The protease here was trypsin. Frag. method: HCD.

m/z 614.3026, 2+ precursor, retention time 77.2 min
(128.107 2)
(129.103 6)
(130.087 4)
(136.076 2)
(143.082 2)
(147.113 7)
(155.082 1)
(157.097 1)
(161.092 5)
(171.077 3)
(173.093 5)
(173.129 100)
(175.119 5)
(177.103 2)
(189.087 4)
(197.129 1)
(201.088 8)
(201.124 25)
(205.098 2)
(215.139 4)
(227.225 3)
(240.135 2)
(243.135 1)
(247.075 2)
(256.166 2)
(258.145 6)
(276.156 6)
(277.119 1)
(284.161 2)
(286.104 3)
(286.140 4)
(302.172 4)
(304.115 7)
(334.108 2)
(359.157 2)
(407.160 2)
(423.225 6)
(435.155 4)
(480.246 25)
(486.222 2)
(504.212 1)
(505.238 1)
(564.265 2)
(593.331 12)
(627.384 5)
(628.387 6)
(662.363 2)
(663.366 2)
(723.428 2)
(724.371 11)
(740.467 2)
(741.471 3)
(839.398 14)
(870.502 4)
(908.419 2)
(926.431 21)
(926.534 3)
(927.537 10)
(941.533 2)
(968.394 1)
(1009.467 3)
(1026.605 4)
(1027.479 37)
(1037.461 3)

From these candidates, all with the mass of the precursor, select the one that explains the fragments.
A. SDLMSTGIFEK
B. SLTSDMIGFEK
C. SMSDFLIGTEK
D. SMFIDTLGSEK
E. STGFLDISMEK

Option B.

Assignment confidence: 99%
Peak annotations: 173.129 = a(2) | 1027.479 = y(9) | 201.124 = b(2) | 480.246 = y(4) | 926.431 = y(8) | 839.398 = y(7) | 593.331 = y(5) | 724.371 = y(6) | 304.115 = int TSD | 147.113 = y(1) | 258.145 = y(2)-H2O | 423.225 = y(3) | 276.156 = y(2) | 129.103 = y(1)-H2O | 161.092 = int TS-CO | 215.139 = int LT | 189.087 = int TS | 435.155 = int TSDM | 130.087 = y(1)-NH3 | 302.172 = b(3) | 286.104 = int TSD-H2O | 171.077 = int TS-H2O | 1009.467 = y(9)-H2O | 334.108 = int SDM | 284.161 = b(3)-H2O | 205.098 = int GF | 908.419 = y(8)-H2O | 486.222 = b(5)-H2O | 177.103 = int GF-CO | 247.075 = int DM | 197.129 = int LT-H2O | 277.119 = int FE | 505.238 = y(9)-H2O^2